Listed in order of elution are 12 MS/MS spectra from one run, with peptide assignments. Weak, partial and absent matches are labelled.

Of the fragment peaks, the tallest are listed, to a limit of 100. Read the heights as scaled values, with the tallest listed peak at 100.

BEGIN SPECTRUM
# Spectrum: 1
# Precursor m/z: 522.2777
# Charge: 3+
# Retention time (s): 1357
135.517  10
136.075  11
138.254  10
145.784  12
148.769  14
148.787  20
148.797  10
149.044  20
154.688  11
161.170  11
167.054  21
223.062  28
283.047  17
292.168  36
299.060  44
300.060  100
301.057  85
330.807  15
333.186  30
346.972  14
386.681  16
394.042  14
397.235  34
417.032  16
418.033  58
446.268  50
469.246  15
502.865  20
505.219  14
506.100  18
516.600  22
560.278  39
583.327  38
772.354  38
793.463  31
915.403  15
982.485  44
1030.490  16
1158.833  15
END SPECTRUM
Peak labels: -
Best candidate: unidentified
Neutral mass: 1563.811 Da

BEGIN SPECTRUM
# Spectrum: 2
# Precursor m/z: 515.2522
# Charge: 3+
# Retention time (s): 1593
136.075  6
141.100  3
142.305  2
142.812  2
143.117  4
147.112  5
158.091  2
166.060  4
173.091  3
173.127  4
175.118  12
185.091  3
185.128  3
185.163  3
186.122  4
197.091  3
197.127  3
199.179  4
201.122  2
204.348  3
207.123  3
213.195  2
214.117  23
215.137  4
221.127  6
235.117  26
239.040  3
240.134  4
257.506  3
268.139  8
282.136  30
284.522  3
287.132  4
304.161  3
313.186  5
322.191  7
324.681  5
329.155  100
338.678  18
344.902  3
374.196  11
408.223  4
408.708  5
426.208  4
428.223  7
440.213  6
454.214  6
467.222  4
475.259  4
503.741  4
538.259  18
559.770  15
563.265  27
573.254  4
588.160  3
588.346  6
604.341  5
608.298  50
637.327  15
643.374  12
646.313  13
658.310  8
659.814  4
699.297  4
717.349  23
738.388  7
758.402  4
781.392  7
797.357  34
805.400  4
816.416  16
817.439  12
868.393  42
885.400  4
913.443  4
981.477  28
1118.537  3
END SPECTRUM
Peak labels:
* 175.118 = y1
* 304.161 = y2
* 467.222 = y3
* 538.259 = y4
* 637.327 = y5
* 797.357 = y6
* 868.393 = y7
* 981.477 = y8
* 1118.537 = y9
* 559.770 = y9 2+
* 608.298 = y10 2+
* 329.155 = b2
* 426.208 = b3
* 563.265 = b4
* 282.136 = b4 2+
* 338.678 = b5 2+
* 374.196 = b6 2+
* 454.214 = b7 2+
* 503.741 = b8 2+
* 158.091 = y1-NH3
* 287.132 = y2-NH3
* 185.128 = int(LA)
* 207.123 = int(PH-CO)
* 235.117 = int(PH)
* 136.075 = immonium Y
Best candidate: [+57.0215]-RDPHLAC[+57.0215]VAYER
Match confidence: low
Runners-up: RD[+57.0215]PHLAC[+57.0215]VAYER (very low)
The site of the modification is ambiguous.
Neutral mass: 1542.735 Da

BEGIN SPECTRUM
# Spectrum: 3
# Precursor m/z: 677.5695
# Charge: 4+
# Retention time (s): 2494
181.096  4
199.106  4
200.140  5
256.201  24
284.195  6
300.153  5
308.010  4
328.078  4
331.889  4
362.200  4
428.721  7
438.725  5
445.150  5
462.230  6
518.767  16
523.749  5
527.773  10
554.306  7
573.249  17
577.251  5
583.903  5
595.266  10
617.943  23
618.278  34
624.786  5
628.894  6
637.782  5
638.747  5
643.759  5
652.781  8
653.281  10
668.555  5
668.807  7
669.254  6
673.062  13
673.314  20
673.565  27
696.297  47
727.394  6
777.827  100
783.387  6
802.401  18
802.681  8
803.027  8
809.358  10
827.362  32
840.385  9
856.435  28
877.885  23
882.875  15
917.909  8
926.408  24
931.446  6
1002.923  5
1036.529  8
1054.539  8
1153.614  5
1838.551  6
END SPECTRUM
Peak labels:
* 462.230 = y4
* 577.251 = y5
* 802.401 = y7
* 931.446 = y8
* 595.266 = y10 2+
* 652.781 = y11 2+
* 696.297 = y12 2+
* 777.827 = y13 2+
* 827.362 = y14 2+
* 877.885 = y15 2+
* 926.408 = y16 2+
* 617.943 = y16 3+
* 284.195 = b2
* 727.394 = b6
* 856.435 = b7
* 428.721 = b7 2+
* 1054.539 = b9
* 527.773 = b9 2+
* 1153.614 = b10
* 917.909 = y16-NH3 2+
* 1036.529 = b9-H2O
* 518.767 = b9-H2O 2+
* 256.201 = a2
* 673.062 = precursor-H2O 4+
* 673.314 = precursor-NH3 4+
* 181.096 = int(PT-H2O)
* 199.106 = int(PT)
* 618.278 = y16 3+ isotope
* 653.281 = y11 2+ isotope
* 673.565 = precursor-NH3 4+ isotope
Best candidate: [+57.0215]-LLKEGEEPTVYSDEEEPKDESAR
Match confidence: low
Neutral mass: 2706.249 Da

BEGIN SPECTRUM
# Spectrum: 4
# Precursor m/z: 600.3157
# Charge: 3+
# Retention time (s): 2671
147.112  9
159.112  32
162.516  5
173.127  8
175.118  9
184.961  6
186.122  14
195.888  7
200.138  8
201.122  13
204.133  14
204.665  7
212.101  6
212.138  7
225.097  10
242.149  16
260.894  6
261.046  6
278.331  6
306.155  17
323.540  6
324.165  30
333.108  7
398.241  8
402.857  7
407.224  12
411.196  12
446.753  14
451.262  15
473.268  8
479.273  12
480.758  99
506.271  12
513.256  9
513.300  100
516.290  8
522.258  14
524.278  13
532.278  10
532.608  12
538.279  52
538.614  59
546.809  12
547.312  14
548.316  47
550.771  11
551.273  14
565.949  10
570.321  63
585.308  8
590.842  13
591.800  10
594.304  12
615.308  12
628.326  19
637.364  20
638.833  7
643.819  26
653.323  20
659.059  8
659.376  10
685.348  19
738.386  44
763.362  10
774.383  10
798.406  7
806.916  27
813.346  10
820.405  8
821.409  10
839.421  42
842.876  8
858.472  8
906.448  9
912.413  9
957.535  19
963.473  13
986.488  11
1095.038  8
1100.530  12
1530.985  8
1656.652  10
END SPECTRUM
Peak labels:
* 204.133 = y1
* 473.268 = y4
* 570.321 = y5
* 685.348 = y6
* 407.224 = y7 2+
* 480.758 = y8 2+
* 738.386 = y13 2+
* 806.916 = y14 2+
* 538.279 = y14 3+
* 324.165 = b3
* 411.196 = b4
* 524.278 = b5
* 637.364 = b6
* 839.421 = b8
* 986.488 = b9
* 615.308 = b11 2+
* 798.406 = b15 2+
* 186.122 = y1-H2O
* 306.155 = b3-H2O
* 506.271 = b5-H2O
* 821.409 = b8-H2O
* 159.112 = a2
* 594.304 = precursor-H2O 3+
* 173.127 = int(SL-CO)
* 201.122 = int(SL)
* 225.097 = int(HS)
* 451.262 = int(HSLI)
* 538.614 = y14 3+ isotope
Best candidate: SVHSLISDFKDPPTAK[+57.0215]
Match confidence: low
Runners-up: SVHSLISDFKD[+57.0215]PPTAK (very low); SVHSLISDFK[+57.0215]DPPTAK (very low)
The site of the modification is ambiguous.
Neutral mass: 1797.925 Da

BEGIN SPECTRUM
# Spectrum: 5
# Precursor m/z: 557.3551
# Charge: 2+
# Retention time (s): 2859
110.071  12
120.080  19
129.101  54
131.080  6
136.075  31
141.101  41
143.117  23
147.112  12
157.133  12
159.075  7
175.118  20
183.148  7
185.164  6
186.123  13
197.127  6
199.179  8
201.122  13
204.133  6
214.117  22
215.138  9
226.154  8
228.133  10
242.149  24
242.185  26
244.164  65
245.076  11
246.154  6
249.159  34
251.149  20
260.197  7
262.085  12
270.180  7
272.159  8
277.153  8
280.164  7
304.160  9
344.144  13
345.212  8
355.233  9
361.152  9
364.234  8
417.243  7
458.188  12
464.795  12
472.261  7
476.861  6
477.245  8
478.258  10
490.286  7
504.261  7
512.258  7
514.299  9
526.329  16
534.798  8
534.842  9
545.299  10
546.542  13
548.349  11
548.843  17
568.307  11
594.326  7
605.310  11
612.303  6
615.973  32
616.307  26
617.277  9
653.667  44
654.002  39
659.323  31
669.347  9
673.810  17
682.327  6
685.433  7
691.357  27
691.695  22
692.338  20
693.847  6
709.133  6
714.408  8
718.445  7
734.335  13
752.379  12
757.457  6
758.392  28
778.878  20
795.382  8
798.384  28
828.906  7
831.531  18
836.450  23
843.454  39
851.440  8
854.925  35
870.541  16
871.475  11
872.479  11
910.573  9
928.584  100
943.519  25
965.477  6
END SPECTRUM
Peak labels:
* 147.112 = y1
* 244.164 = y2
* 345.212 = y3
* 718.445 = y6
* 831.531 = y7
* 928.584 = y8
* 464.795 = y8 2+
* 186.123 = b1
* 870.541 = b7
* 129.101 = y1-H2O
* 226.154 = y2-H2O
* 910.573 = y8-H2O
* 548.349 = precursor-H2O 2+
* 548.843 = precursor-NH3 2+
* 120.080 = immonium F
Best candidate: [+57.0215]-KPLIIFTPK
Match confidence: moderate
Runners-up: K[+57.0215]PLIIFTPK (very low)
The site of the modification is ambiguous.
Neutral mass: 1112.696 Da

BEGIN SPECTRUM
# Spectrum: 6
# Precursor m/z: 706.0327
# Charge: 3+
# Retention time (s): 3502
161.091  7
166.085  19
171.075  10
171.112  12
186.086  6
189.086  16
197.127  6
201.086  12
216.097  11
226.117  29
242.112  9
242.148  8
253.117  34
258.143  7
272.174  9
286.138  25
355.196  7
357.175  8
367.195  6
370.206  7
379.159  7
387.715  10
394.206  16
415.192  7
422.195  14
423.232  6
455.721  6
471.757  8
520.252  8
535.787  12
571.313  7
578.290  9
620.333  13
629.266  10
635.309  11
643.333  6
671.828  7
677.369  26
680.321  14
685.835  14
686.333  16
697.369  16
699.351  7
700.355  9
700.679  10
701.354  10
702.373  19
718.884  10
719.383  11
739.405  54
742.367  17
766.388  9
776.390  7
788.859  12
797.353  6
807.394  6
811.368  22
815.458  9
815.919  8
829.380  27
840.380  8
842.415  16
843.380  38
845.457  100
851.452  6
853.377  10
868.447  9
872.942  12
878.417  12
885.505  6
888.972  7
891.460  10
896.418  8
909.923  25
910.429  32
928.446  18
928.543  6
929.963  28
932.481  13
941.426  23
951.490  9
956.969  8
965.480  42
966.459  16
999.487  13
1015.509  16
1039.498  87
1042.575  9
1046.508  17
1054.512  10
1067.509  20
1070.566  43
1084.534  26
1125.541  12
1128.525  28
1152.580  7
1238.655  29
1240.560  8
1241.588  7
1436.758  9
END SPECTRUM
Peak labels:
* 166.085 = y1
* 253.117 = y2
* 680.321 = y7
* 878.417 = y9
* 1046.508 = y11
* 677.369 = b7
* 387.715 = b8 2+
* 845.457 = b9
* 423.232 = b9 2+
* 471.757 = b10 2+
* 1070.566 = b11
* 535.787 = b11 2+
* 1238.655 = b13
* 1436.758 = b15
* 718.884 = b15 2+
* 888.972 = b19 2+
* 932.481 = b20 2+
* 379.159 = y4-H2O
* 851.452 = b18-H2O 2+
* 1042.575 = a11
* 700.355 = precursor-NH3 3+
* 286.138 = int(TPS)
* 367.195 = int(PAPT)
* 394.206 = int(PAPQ)
* 719.383 = b15 2+ isotope
Best candidate: RPPPASAPAPQPAPTPSVGSSF
Match confidence: high
Elemental formula: C95H146N26O29; Bond coverage: 10 of 21; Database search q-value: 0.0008; Protein: Synapsin-2 (SYN2, Q92777); Taxon: Homo sapiens; Neutral mass: 2115.076 Da

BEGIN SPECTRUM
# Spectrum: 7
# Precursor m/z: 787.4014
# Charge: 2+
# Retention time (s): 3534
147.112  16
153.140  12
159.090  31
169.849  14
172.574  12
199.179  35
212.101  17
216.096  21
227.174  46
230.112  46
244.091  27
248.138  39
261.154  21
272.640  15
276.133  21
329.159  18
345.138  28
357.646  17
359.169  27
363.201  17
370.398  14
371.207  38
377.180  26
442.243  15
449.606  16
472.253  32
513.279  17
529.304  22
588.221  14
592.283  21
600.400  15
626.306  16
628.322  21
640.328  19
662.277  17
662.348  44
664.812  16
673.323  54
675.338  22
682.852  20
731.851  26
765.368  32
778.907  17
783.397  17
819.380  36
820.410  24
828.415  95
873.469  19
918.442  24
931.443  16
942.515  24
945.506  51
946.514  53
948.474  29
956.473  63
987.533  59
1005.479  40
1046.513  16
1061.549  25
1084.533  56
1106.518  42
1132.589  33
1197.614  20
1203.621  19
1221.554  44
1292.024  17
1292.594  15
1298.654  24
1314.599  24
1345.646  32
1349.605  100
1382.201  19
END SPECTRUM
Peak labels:
* 529.304 = y5
* 828.415 = y8
* 956.473 = y10
* 1084.533 = y11
* 1197.614 = y12
* 1298.654 = y13
* 276.133 = b2
* 377.180 = b3
* 675.338 = b6
* 359.169 = b3-H2O
* 472.253 = b4-H2O
* 248.138 = a2
Best candidate: [+57.0215]-AFTIQGAPSDSGPLR
Match confidence: moderate
Neutral mass: 1572.788 Da

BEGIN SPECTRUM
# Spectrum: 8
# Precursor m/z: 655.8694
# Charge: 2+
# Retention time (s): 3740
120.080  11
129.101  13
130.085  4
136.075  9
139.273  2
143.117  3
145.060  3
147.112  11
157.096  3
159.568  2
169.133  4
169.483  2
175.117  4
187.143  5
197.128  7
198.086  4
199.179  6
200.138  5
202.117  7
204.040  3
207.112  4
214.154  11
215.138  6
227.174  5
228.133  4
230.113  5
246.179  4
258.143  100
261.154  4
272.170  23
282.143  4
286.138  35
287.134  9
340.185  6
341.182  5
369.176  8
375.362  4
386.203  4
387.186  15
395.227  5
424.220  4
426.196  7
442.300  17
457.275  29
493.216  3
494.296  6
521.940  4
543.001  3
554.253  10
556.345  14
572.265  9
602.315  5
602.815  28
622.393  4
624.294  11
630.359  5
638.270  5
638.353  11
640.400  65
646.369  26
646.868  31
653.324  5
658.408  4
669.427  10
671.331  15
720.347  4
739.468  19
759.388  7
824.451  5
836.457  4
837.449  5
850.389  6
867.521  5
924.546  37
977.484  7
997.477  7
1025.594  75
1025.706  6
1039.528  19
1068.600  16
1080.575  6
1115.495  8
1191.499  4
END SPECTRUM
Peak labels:
* 147.112 = y1
* 246.179 = y2
* 442.300 = y4
* 640.400 = y6
* 739.468 = y7
* 867.521 = y8
* 924.546 = y9
* 1025.594 = y10
* 286.138 = b2
* 387.186 = b3
* 572.265 = b5
* 671.331 = b6
* 129.101 = y1-H2O
* 130.085 = y1-NH3
* 622.393 = y6-H2O
* 369.176 = b3-H2O
* 426.196 = b4-H2O
* 554.253 = b5-H2O
* 653.324 = b6-H2O
* 145.060 = a1
* 258.143 = a2
* 169.133 = int(VP-CO)
* 187.143 = int(LT-CO)
* 197.128 = int(VP)
* 200.138 = int(QV-CO)
* 215.138 = int(LT)
* 228.133 = int(QV)
* 287.134 = int(TGQ)
* 386.203 = int(TGQV)
* 395.227 = int(VPTP)
* 494.296 = int(PTPVV)
Best candidate: [+57.0215]-DLTGQVPTPVVK
Match confidence: low
Runners-up: D[+57.0215]LTGQVPTPVVK (very low)
The site of the modification is ambiguous.
Neutral mass: 1309.724 Da

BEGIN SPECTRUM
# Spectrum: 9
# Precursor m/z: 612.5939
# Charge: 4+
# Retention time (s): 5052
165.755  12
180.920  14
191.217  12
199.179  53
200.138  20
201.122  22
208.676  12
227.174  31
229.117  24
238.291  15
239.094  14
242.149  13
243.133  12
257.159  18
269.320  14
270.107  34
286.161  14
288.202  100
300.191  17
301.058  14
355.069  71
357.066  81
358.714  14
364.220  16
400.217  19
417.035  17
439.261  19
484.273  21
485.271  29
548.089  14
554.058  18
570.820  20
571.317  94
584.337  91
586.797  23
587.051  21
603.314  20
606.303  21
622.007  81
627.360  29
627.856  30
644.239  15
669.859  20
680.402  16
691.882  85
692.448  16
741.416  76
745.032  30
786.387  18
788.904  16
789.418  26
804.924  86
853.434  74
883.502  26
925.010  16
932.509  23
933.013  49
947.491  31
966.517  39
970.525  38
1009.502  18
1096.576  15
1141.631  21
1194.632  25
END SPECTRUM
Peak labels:
* 288.202 = y2
* 571.317 = y5
* 286.161 = y5 2+
* 970.525 = y9
* 570.820 = y11 2+
* 627.360 = y12 2+
* 691.882 = y13 2+
* 741.416 = y14 2+
* 932.509 = y18 2+
* 622.007 = y18 3+
* 257.159 = b2
* 485.271 = b4
* 584.337 = b5
* 853.434 = b8
* 966.517 = b9
* 1194.632 = b11
* 201.122 = int(DI-CO)
* 229.117 = int(DI)
* 243.133 = int(EI)
* 270.107 = int(PGD)
* 400.217 = int(VGDK)
* 627.856 = y12 2+ isotope
* 933.013 = y18 2+ isotope
Best candidate: AK[+57.0215]DIVPGDIVEIAVGDKVPADIR
Match confidence: very low
Runners-up: AKD[+57.0215]IVPGDIVEIAVGDKVPADIR (very low); [+57.0215]-AKDIVPGDIVEIAVGDKVPADIR (very low)
The site of the modification is ambiguous.
Neutral mass: 2446.346 Da

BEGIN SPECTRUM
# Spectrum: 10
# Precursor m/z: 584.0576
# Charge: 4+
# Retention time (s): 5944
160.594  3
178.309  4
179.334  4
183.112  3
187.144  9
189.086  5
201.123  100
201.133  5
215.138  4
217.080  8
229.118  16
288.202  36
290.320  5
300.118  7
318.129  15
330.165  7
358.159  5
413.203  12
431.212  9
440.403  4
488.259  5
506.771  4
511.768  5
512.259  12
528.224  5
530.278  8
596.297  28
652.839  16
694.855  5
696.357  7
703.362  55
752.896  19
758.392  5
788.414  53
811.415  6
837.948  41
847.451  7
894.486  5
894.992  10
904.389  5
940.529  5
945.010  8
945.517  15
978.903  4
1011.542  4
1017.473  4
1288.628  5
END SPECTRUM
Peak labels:
* 288.202 = y2
* 847.451 = y6
* 488.259 = y8 2+
* 596.297 = y10 2+
* 652.839 = y11 2+
* 703.362 = y12 2+
* 752.896 = y13 2+
* 788.414 = y14 2+
* 837.948 = y15 2+
* 894.486 = y16 2+
* 945.010 = y17 2+
* 229.118 = b2
* 330.165 = b3
* 758.392 = b7
* 528.224 = b5-H2O
* 811.415 = b8-H2O
* 1011.542 = b10-H2O
* 201.123 = a2
* 187.144 = int(IT-CO)
* 189.086 = int(TD-CO)
* 215.138 = int(IT)
* 217.080 = int(TD)
* 300.118 = int(TDT-H2O)
* 318.129 = int(TDT)
* 431.212 = int(ITDT)
* 945.517 = y17 2+ isotope
Best candidate: DITDTLVAVTISEGAHH[+57.0215]LDLR
Match confidence: very low
Runners-up: DITDTLVAVTISEGAH[+57.0215]HLDLR (very low); DITDTLVAVTISEGAHHLD[+57.0215]LR (very low)
The site of the modification is ambiguous.
Neutral mass: 2332.201 Da

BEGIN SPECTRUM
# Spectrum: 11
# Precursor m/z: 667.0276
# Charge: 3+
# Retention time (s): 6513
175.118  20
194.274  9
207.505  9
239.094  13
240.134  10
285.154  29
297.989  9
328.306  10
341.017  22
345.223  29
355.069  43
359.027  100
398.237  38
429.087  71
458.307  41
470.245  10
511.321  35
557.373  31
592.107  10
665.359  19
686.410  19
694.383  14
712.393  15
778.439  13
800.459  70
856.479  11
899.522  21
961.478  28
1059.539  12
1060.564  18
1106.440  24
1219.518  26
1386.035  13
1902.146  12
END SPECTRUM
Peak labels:
* 175.118 = y1
* 345.223 = y3
* 458.307 = y4
* 557.373 = y5
* 686.410 = y6
* 800.459 = y7
* 899.522 = y8
* 285.154 = b2
* 398.237 = b3
* 511.321 = b4
* 712.393 = b6
* 694.383 = b6-H2O
Best candidate: [+57.0215]-LNIISNLDC[+57.0215]VNEVIGIR
Match confidence: moderate
Neutral mass: 1998.061 Da

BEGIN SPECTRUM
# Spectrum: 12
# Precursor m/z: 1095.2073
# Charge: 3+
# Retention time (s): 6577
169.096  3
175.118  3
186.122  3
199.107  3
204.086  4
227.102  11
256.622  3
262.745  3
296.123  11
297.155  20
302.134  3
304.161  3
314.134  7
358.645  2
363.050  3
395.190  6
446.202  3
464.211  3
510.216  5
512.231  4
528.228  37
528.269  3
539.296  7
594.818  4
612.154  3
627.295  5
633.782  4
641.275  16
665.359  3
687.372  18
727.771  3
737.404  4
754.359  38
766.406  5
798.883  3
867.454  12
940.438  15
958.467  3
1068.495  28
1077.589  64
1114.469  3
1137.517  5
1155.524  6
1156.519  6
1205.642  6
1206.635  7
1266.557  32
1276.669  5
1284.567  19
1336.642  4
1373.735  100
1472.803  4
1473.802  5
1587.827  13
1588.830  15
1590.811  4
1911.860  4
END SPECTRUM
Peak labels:
* 175.118 = y1
* 304.161 = y2
* 665.359 = y5
* 766.406 = y6
* 867.454 = y7
* 1077.589 = y9
* 539.296 = y9 2+
* 1205.642 = y10
* 1373.735 = y12
* 687.372 = y12 2+
* 1472.803 = y13
* 1587.827 = y14
* 512.231 = b4
* 641.275 = b5
* 754.359 = b6
* 940.438 = b7
* 1068.495 = b8
* 1155.524 = b9
* 1284.567 = b10
* 594.818 = y10-NH3 2+
* 1137.517 = b9-H2O
* 1266.557 = b10-H2O
* 169.096 = int(PA)
* 199.107 = int(PE-CO)
* 227.102 = int(PE)
* 296.123 = int(SEP-H2O)
* 297.155 = int(PAQ)
* 302.134 = int(SVD)
* 314.134 = int(SEP)
* 528.228 = int(PESVD)
* 627.295 = int(PESVDV)
* 1156.519 = b9 isotope
* 1206.635 = y10 isotope
* 1473.802 = y13 isotope
* 1588.830 = y14 isotope
Best candidate: [+57.0215]-IPEDEIWQSEPESVDVPAQPITTTFLER
Match confidence: moderate
Neutral mass: 3282.600 Da

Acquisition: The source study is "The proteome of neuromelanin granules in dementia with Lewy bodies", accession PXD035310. Derived from Homo sapiens. Cleaved with trypsin. Which instrument and fragmentation? Orbitrap Fusion Lumos and HCD.